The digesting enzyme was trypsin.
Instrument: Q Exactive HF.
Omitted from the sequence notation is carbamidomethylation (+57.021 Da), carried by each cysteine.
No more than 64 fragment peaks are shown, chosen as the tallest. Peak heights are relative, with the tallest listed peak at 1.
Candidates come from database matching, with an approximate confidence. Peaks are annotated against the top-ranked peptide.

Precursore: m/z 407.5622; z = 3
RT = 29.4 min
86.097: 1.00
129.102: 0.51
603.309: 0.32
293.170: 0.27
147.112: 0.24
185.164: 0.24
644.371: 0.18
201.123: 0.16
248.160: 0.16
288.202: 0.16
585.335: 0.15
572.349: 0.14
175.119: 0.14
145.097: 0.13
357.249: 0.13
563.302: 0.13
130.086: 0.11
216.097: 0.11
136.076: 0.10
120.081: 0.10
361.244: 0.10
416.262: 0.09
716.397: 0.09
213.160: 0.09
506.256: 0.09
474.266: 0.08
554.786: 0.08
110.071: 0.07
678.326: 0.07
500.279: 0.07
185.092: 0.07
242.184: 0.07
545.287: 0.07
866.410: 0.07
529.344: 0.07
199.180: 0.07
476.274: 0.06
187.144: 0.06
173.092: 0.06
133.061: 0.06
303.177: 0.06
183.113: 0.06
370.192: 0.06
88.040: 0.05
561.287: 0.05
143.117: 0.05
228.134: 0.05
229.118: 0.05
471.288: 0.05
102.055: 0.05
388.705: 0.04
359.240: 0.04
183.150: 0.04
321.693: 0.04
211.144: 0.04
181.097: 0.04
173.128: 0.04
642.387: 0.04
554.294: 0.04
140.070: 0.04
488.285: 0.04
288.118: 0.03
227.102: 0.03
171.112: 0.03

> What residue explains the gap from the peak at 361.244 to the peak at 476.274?
A residue mass of 115.027, that of aspartate (D), matches the observed gap of 115.030.

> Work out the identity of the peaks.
{"86.097": "imm. L/I", "129.102": "y1-H2O", "147.112": "y1", "248.160": "y2", "563.302": "y5", "130.086": "y1-NH3", "361.244": "y3", "678.326": "y6", "242.184": "b2", "545.287": "y5-H2O", "866.410": "y8", "476.274": "y4", "88.040": "imm. D", "554.294": "y10^2+"}

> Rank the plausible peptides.
IKISTDSDITK - confident